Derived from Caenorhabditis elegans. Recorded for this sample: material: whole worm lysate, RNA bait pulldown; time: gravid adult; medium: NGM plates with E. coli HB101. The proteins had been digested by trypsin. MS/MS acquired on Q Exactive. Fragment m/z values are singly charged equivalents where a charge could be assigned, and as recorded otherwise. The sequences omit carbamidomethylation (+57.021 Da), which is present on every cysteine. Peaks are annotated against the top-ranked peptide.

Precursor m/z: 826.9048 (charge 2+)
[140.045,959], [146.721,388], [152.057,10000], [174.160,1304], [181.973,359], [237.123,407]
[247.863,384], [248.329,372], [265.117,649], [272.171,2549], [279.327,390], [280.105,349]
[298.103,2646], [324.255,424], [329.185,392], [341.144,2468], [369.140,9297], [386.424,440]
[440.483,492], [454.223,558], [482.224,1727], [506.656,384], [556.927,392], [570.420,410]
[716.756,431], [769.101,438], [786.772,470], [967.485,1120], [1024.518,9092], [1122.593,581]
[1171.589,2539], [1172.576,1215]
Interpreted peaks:
- b4, 369.140
- y9, 1024.518
- b3, 298.103
- y2, 272.171
- y10, 1171.589
- a4, 341.144
- b5, 482.224
- y8, 967.485
Match: (-17.03)-QDAALFGPENQNLPR
Certainty: probable, 90%
Formula: C72H109N21O24; Theoretical neutral mass: 1651.7954 Da; Share of listed intensity explained: 59%; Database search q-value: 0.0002; Taxon: Caenorhabditis elegans